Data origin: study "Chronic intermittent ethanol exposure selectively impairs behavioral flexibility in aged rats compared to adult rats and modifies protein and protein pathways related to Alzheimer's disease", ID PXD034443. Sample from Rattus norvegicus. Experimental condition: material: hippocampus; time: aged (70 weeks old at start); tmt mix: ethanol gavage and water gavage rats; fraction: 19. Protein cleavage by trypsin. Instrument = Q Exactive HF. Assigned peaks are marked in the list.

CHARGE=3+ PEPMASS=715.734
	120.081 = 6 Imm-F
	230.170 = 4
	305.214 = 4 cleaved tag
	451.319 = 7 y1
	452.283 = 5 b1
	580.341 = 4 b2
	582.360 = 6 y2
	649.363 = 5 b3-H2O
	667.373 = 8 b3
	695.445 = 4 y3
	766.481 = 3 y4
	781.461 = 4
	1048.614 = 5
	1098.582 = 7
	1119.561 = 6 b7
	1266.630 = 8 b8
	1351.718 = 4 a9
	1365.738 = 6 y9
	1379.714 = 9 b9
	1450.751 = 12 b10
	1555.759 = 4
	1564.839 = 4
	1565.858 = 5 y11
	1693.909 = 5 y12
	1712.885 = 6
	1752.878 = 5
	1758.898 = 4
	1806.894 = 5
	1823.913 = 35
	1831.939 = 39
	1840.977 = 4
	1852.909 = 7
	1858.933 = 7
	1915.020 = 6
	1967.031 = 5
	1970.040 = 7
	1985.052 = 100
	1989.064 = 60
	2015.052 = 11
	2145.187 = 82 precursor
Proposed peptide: [TMTpro]-FQSISTEFLALMK[TMTpro] with a sodium ion in place of a proton (+21.982 Da) (unlocalised)
Reliability: 90%
Precursor neutral mass: 2144.180 Da